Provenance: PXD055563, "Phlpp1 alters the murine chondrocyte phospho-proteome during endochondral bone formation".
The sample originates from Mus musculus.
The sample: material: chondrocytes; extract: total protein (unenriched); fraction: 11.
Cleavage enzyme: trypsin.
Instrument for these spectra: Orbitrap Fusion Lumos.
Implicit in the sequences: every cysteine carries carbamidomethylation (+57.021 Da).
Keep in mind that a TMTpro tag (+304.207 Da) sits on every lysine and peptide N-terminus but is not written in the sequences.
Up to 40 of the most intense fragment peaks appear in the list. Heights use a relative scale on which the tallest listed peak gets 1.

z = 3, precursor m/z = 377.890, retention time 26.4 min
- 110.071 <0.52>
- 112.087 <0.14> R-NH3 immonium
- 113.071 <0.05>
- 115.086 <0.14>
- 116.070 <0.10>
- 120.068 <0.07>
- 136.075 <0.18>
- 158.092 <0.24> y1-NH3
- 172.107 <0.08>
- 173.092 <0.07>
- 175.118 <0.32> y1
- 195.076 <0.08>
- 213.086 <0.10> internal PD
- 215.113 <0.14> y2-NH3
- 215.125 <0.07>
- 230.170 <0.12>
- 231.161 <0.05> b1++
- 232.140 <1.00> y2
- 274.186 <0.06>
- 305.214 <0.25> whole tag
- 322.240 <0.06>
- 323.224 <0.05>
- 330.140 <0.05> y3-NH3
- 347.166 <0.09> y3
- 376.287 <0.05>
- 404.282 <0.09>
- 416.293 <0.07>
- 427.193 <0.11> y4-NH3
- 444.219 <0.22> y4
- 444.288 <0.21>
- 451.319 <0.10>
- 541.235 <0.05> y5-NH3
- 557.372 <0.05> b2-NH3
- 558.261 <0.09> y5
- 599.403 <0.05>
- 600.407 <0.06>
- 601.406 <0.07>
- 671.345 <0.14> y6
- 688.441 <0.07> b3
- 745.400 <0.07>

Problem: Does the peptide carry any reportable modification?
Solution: None to report.

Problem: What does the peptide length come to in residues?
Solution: Peptide length = 7 residues.

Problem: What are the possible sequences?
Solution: RLNPDGR
Certainty: 0.99

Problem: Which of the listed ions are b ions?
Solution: b1 and b3.

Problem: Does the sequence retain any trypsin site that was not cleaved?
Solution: Count: 1. Location: after R1.